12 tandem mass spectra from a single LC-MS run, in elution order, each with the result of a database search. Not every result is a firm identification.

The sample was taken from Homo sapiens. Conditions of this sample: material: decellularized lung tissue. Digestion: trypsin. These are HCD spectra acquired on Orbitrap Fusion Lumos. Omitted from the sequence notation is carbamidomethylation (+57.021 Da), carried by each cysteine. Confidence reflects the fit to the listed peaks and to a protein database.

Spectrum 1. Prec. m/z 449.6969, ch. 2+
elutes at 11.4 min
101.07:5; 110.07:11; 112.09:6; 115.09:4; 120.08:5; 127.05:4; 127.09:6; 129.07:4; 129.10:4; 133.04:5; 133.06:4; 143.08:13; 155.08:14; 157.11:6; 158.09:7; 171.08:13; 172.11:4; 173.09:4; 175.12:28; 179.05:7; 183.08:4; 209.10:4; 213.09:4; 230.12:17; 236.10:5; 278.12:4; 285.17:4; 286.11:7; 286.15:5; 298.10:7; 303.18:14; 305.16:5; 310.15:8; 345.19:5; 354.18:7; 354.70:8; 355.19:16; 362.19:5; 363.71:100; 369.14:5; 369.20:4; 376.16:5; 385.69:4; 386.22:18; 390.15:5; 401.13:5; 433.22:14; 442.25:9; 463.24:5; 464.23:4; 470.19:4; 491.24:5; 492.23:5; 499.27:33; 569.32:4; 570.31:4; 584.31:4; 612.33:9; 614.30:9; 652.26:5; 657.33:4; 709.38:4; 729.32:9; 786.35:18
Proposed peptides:
  QATAHCPN	very low
Annotated peaks:
| m/z | ion |
|---|---|
| 101.07 | a1 |
| 110.07 | immonium H |
| 133.04 | immonium C(cam) |
| 133.06 | y1 |
| 172.11 | a2 |
| 183.08 | b2-NH3 |
| 213.09 | y2-NH3 |
| 230.12 | y2 |
| 354.18 | b4-H2O |
| 390.15 | y3 |
| 491.24 | b5-H2O |
| 492.23 | b5-NH3 |
| 652.26 | b6-NH3 |

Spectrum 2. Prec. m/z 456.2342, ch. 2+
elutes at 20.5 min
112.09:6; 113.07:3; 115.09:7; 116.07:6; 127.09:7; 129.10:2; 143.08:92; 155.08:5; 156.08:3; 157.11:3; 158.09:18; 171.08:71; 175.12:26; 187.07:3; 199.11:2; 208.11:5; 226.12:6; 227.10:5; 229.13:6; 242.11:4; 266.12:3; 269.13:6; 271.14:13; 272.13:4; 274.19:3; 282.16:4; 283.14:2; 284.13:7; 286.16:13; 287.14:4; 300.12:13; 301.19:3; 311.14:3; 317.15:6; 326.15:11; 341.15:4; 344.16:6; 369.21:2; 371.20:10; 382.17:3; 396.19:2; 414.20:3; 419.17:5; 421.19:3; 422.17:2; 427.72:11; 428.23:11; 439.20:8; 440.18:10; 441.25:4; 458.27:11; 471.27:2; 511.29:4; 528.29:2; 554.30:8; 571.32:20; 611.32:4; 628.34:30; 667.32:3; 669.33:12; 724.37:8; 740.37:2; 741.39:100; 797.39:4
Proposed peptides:
  GP(+15.99)P(+15.99)GP(+15.99)P(+15.99)GIR	very low
  GP(+15.99)P(+15.99)GP(+15.99)P(+15.99)GLR	very low
Annotated peaks (top candidate):
| m/z | ion |
|---|---|
| 112.09 | immonium R-NH3 |
| 143.08 | a2 |
| 157.11 | y1-H2O |
| 158.09 | y1-NH3 |
| 171.08 | b2 |
| 175.12 | y1 |
| 199.11 | internal P(+15.99)P(+15.99)-CO |
| 227.10 | internal P(+15.99)P(+15.99) |
| 266.12 | b3-H2O |
| 284.13 | b3 |
| 286.16 | y5(2+) |
| 341.15 | b4 |
| 371.20 | y7(2+) |
| 427.72 | y8(2+) |
| 428.23 | y8(2+) isotope |
| 441.25 | y4-NH3 |
| 458.27 | y4 |
| 554.30 | y5-NH3 |
| 571.32 | y5 |
| 611.32 | y6-NH3 |
| 628.34 | y6 |
| 724.37 | y7-NH3 |
| 741.39 | y7 |

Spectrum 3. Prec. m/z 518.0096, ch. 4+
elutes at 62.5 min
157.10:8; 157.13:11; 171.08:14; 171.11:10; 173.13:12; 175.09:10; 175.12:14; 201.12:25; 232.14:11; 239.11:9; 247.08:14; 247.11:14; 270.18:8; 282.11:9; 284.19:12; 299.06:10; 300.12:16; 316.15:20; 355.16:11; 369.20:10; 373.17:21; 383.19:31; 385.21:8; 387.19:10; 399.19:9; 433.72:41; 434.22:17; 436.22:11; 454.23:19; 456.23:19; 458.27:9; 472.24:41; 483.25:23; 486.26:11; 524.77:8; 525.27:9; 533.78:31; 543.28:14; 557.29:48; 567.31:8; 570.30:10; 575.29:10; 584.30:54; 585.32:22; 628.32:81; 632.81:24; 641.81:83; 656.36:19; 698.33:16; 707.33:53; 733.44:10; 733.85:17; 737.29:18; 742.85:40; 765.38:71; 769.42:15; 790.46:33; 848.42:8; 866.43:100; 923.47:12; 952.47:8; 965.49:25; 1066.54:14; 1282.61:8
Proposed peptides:
  VGLSDIAMDTTVTHATSHGR	high
Annotated peaks:
| m/z | ion |
|---|---|
| 157.10 | b2 |
| 171.11 | internal GL |
| 173.13 | internal LS-CO |
| 175.12 | y1 |
| 201.12 | internal LS |
| 232.14 | y2 |
| 239.11 | internal TH |
| 247.08 | internal MD |
| 270.18 | b3 |
| 316.15 | internal LSD |
| 369.20 | y3 |
| 373.17 | internal GLSD |
| 383.19 | y7(2+) |
| 387.19 | internal SDIA |
| 454.23 | b5-H2O |
| 456.23 | y4 |
| 472.24 | b5 |
| 483.25 | y9(2+) |
| 524.77 | y10-H2O(2+) |
| 525.27 | y10-H2O(2+) isotope |
| 533.78 | y10(2+) |
| 557.29 | y5 |
| 575.29 | y11-H2O(2+) |
| 584.30 | y11(2+) |
| 628.32 | y6 |
| 632.81 | y12-H2O(2+) |
| 641.81 | y12(2+) |
| 656.36 | b7 |
| 698.33 | y13-H2O(2+) |
| 707.33 | y13(2+) |
| 733.85 | y14-H2O(2+) |
| 742.85 | y14(2+) |
| 765.38 | y7 |
| 848.42 | y8-H2O |
| 866.43 | y8 |
| 965.49 | y9 |
| 1066.54 | y10 |
| 1282.61 | y12 |

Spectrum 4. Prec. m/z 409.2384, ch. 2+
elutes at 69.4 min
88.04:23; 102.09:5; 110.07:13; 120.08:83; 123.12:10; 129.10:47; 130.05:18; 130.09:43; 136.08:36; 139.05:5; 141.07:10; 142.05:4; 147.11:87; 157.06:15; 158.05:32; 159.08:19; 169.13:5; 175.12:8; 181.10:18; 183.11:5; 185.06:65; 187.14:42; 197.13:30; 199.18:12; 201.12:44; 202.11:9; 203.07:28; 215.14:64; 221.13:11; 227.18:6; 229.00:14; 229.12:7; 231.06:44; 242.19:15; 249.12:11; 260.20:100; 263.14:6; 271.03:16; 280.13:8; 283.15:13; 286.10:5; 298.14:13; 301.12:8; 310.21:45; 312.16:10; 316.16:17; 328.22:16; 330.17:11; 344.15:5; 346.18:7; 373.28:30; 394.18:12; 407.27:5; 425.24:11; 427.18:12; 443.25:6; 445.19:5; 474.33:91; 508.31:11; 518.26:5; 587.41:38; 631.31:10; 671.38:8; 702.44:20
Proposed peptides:
  N(+0.98)DITLLK	high
Annotated peaks:
| m/z | ion |
|---|---|
| 88.04 | a1 |
| 129.10 | y1-H2O |
| 130.09 | y1-NH3 |
| 147.11 | y1 |
| 203.07 | a2 |
| 231.06 | b2 |
| 242.19 | y2-H2O |
| 260.20 | y2 |
| 310.21 | internal ITL-H2O |
| 312.16 | internal DIT-H2O |
| 328.22 | internal ITL |
| 330.17 | internal DIT |
| 344.15 | b3 |
| 373.28 | y3 |
| 427.18 | b4-H2O |
| 443.25 | internal DITL |
| 445.19 | b4 |
| 474.33 | y4 |
| 587.41 | y5 |
| 702.44 | y6 |

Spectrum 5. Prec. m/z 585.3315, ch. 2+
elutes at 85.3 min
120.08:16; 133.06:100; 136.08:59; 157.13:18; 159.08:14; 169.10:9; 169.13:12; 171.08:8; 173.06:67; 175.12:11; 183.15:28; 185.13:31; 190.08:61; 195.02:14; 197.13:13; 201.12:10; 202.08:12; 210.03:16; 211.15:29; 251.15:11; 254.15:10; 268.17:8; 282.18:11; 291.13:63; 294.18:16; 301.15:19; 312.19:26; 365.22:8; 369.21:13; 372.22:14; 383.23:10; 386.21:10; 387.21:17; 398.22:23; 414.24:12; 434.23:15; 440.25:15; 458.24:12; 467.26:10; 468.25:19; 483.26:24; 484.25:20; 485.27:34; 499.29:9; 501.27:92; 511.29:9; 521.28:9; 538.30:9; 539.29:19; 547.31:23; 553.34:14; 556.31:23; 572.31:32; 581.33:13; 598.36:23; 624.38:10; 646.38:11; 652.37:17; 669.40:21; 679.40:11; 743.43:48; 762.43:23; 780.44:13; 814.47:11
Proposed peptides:
  LALSNVAPLTGN	high
Annotated peaks:
| m/z | ion |
|---|---|
| 133.06 | y1 |
| 157.13 | a2 |
| 159.08 | internal TG |
| 169.10 | internal AP |
| 173.06 | y2-NH3 |
| 183.15 | internal PL-CO |
| 185.13 | b2 |
| 190.08 | y2 |
| 201.12 | internal LS |
| 202.08 | internal SN |
| 211.15 | internal PL |
| 268.17 | internal VAP |
| 282.18 | internal APL |
| 291.13 | y3 |
| 294.18 | internal PLT-H2O |
| 301.15 | internal SNV |
| 312.19 | internal PLT |
| 369.21 | internal PLTG |
| 383.23 | internal APLT |
| 386.21 | y4-H2O |
| 414.24 | internal LSNV |
| 483.26 | y5-H2O |
| 484.25 | y5-NH3 |
| 499.29 | b5 |
| 501.27 | y5 |
| 572.31 | y6 |
| 581.33 | b6-NH3 |
| 598.36 | b6 |
| 652.37 | b7-NH3 |
| 669.40 | b7 |

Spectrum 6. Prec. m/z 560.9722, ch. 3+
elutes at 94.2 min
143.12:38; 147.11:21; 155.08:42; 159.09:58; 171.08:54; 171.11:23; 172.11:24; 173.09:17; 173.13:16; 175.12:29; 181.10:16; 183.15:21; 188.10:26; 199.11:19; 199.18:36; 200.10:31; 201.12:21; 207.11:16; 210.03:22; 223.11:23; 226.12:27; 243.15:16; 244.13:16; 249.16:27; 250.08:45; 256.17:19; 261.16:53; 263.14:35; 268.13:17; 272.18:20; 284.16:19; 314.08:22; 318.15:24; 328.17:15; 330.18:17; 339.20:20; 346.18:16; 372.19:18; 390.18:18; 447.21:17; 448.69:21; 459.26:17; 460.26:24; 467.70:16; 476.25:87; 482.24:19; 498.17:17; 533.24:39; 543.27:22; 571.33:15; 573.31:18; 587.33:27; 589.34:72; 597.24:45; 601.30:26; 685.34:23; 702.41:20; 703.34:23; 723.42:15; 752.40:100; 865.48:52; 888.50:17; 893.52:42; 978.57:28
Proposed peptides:
  GAAASPTFLLYLSQNK	high
Annotated peaks:
| m/z | ion |
|---|---|
| 147.11 | y1 |
| 172.11 | a3 |
| 200.10 | b3 |
| 243.15 | y2-H2O |
| 244.13 | y2-NH3 |
| 261.16 | y2 |
| 328.17 | internal PTF-H2O |
| 346.18 | internal PTF |
| 372.19 | y3-NH3 |
| 459.26 | internal PTFL |
| 476.25 | y4 |
| 571.33 | y5-H2O |
| 589.34 | y5 |
| 685.34 | b8-H2O |
| 703.34 | b8 |
| 752.40 | y6 |
| 865.48 | y7 |
| 978.57 | y8 |

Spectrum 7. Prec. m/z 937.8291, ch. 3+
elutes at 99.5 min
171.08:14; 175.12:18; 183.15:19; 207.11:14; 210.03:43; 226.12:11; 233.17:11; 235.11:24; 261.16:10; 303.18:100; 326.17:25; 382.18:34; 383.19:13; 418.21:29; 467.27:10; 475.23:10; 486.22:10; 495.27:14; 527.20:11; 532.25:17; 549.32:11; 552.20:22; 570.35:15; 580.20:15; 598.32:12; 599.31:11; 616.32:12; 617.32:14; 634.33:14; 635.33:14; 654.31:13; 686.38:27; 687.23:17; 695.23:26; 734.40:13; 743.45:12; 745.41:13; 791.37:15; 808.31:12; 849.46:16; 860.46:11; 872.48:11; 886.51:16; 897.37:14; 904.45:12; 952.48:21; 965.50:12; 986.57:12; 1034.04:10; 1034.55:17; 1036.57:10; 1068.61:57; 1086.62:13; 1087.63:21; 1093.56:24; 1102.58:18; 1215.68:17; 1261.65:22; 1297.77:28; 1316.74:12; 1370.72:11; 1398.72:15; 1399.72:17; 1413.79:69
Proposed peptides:
  YAFLLHGYQPAHPTFPVEVLIN(+0.98)AGR	high
Annotated peaks:
| m/z | ion |
|---|---|
| 175.12 | y1 |
| 207.11 | a2 |
| 226.12 | internal QP |
| 233.17 | internal FL-CO |
| 235.11 | b2 |
| 261.16 | internal FL |
| 303.18 | y3 |
| 326.17 | internal PVE |
| 382.18 | b3 |
| 418.21 | y4 |
| 467.27 | a4 |
| 486.22 | internal HGYQ |
| 495.27 | b4 |
| 743.45 | y7 |
| 745.41 | b6 |
| 872.48 | y8 |
| 965.50 | b8 |
| 1034.04 | y19(2+) |
| 1034.55 | y19(2+) isotope |
| 1068.61 | y10 |
| 1093.56 | b9 |
| 1102.58 | y20(2+) |
| 1215.68 | y11 |
| 1261.65 | b11 |
| 1316.74 | y12 |
| 1370.72 | a12 |
| 1398.72 | b12 |
| 1399.72 | b12 isotope |
| 1413.79 | y13 |

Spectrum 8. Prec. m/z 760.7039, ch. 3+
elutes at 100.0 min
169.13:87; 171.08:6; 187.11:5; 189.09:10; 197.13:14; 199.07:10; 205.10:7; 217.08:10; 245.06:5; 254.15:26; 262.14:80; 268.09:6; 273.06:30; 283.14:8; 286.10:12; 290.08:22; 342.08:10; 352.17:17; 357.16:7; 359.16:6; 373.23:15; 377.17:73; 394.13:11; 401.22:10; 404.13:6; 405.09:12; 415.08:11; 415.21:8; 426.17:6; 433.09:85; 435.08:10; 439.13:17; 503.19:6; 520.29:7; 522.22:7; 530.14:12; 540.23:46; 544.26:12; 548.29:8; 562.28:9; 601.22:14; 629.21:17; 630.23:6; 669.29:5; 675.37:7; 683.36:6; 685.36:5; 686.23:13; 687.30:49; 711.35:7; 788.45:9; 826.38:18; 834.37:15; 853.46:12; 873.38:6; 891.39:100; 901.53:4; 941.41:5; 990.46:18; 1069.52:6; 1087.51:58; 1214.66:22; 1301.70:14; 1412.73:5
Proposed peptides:
  DTSESVTMQSPTDILLFHMK	fairly high
Annotated peaks:
| m/z | ion |
|---|---|
| 189.09 | a2 |
| 199.07 | b2-H2O |
| 217.08 | b2 |
| 286.10 | b3-H2O |
| 415.21 | y3 |
| 562.28 | y4 |
| 675.37 | y5 |
| 788.45 | y6 |
| 901.53 | y7 |
| 1214.66 | y10 |
| 1301.70 | y11 |
| 1412.73 | y12-NH3 |

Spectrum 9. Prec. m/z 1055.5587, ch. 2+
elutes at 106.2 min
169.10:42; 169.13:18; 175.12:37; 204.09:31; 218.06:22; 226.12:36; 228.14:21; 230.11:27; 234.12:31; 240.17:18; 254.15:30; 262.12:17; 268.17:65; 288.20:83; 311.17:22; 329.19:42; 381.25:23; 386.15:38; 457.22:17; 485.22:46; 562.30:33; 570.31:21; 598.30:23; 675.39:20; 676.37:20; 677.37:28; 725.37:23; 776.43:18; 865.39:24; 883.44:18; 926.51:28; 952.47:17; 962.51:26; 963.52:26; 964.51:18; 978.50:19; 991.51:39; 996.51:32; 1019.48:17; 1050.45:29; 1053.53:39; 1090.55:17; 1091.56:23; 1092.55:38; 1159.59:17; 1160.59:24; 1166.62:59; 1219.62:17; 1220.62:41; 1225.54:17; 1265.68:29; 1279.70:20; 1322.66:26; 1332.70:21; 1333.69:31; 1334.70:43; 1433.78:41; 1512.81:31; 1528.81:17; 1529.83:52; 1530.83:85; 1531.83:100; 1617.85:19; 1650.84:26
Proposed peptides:
  GCPAVLPIDHVYGTLGIVGAT	fairly high
Annotated peaks:
| m/z | ion |
|---|---|
| 218.06 | b2 |
| 230.11 | y3-H2O |
| 329.19 | y4-H2O |
| 386.15 | b4 |
| 457.22 | a5 |
| 485.22 | b5 |
| 570.31 | a6 |
| 598.30 | b6 |
| 1159.59 | b11 |
| 1160.59 | b11 isotope |
| 1322.66 | b12 |
| 1512.81 | y15 |
| 1650.84 | b16 |

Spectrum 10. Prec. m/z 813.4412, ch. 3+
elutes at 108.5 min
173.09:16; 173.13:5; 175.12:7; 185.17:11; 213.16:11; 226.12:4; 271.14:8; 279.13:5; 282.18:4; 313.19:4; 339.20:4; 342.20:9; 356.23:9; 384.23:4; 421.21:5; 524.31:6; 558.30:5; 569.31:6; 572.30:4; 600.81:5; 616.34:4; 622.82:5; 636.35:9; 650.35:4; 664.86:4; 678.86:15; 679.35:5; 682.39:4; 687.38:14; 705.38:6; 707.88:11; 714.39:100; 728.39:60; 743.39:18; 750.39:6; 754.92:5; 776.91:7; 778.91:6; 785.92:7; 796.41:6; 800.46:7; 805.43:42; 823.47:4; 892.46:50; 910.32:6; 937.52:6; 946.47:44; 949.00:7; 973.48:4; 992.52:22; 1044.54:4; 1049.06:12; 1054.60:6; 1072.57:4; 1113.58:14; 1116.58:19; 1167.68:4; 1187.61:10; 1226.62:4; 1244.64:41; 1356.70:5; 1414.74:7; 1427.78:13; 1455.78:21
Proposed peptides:
  VLELSIPASAEQIQHLAGAIAER with a sodium ion in place of a proton (+21.982 Da); the site is not settled	low
Annotated peaks:
| m/z | ion |
|---|---|
| 175.12 | y1 |
| 185.17 | a2 |
| 213.16 | b2 |
| 282.18 | internal IPA |
| 313.19 | internal LAGA |
| 342.20 | b3 |
| 524.31 | b5-H2O |
| 616.34 | y6 |
| 687.38 | y7 |
| 800.46 | y8 |
| 892.46 | y17(2+) |
| 937.52 | y9 |
| 949.00 | y18(2+) |
| 992.52 | y19(2+) |
| 1049.06 | y20(2+) |
| 1113.58 | y21(2+) |
| 1356.70 | b13-NH3 |

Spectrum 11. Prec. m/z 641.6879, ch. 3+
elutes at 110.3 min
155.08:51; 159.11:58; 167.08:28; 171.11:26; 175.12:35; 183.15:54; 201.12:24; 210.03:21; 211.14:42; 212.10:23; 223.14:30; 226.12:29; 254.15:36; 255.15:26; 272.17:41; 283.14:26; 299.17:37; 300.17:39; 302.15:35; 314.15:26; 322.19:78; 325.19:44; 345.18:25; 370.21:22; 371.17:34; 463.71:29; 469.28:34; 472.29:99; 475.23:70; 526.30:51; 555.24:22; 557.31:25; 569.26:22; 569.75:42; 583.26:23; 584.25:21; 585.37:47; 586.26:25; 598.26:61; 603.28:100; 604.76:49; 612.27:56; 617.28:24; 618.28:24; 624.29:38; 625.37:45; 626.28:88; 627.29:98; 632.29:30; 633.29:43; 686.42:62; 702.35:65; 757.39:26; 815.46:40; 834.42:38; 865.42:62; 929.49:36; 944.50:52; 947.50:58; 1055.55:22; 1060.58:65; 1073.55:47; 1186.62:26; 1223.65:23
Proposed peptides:
  GLQLDLPLEEETLSLPR	high
Annotated peaks:
| m/z | ion |
|---|---|
| 171.11 | b2 |
| 175.12 | y1 |
| 255.15 | y2-NH3 |
| 272.17 | y2 |
| 299.17 | b3 |
| 472.29 | y4 |
| 585.37 | y5 |
| 686.42 | y6 |
| 815.46 | y7 |
| 944.50 | y8 |
| 1055.55 | y9-H2O |
| 1073.55 | y9 |
| 1186.62 | y10 |

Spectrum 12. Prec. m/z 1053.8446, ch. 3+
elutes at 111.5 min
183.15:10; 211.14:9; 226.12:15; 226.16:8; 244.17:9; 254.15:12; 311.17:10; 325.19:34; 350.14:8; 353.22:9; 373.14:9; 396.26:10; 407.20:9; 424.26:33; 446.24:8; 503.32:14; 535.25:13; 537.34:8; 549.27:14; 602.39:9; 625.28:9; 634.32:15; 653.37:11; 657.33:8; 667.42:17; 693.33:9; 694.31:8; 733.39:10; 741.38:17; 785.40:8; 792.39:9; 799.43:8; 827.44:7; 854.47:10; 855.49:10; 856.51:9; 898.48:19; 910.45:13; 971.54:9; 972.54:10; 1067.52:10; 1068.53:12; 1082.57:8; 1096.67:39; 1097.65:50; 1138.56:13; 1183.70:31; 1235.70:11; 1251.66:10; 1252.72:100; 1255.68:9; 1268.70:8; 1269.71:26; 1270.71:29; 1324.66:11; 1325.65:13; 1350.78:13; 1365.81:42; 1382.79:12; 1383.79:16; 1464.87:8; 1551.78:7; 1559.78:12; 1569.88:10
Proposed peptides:
  AISSLN(+0.98)GVSCEVGTETQVSVAFQVTNAMEK selected as M+2	low
Annotated peaks:
| m/z | ion |
|---|---|
| 244.17 | a3 |
| 254.15 | b3-H2O |
| 407.20 | y3 |
| 693.33 | y6 |
| 792.39 | y7 |
| 1067.52 | y9 |
| 1068.53 | y9 isotope |
| 1138.56 | y10 |
| 1324.66 | y12 |
| 1325.65 | y12 isotope |
| 1551.78 | y14 |